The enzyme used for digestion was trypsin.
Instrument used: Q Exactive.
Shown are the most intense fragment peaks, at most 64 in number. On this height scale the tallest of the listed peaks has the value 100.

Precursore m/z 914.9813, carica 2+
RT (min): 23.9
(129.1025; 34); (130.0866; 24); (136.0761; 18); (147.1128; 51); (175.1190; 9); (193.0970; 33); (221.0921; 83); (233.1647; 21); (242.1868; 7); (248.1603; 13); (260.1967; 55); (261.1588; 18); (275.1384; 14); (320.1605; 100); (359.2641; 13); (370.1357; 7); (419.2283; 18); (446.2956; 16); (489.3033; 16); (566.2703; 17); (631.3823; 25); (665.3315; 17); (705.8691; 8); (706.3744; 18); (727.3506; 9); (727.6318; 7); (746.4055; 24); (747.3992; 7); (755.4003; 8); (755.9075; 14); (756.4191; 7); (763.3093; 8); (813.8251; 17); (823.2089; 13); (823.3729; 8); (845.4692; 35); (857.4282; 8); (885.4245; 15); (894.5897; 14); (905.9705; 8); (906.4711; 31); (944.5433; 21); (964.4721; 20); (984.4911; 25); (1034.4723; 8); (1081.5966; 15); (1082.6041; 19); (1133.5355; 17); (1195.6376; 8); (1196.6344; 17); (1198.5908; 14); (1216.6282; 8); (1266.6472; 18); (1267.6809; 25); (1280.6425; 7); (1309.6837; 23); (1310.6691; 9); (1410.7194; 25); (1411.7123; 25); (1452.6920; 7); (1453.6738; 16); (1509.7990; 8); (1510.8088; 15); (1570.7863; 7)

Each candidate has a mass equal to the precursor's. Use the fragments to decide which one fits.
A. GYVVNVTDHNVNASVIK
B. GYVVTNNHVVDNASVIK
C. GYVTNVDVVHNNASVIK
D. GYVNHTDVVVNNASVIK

The answer is GYVVTNNHVVDNASVIK, option B. Series b and y, matched ions: 13 for A, 21 for B, 11 for C and 10 for D.

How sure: 99%
Labelled peaks:
b3	320.1605
b2	221.0921
y2	260.1967
y1	147.1128
y8	845.4692
y1-18	129.1025
a2	193.0970
parent-17^2	906.4711
y6	631.3823
y13 iso1	1411.7123
b9	984.4911
y13	1410.7194
y1-17	130.0866
y7	746.4055
y12	1309.6837
y9	944.5433
y10 iso1	1082.6041
b4	419.2283
imm Y	136.0761
b14-17	1453.6738
y4	446.2956
y10	1081.5966
b8	885.4245
y14 iso1	1510.8088
b11	1198.5908
y14^2 iso1	755.9075
y3	359.2641
y14	1509.7990
y13^2	705.8691
y14^2	755.4003
a8	857.4282
parent-18^2	905.9705
y11	1195.6376
y2-18	242.1868
b14-18	1452.6920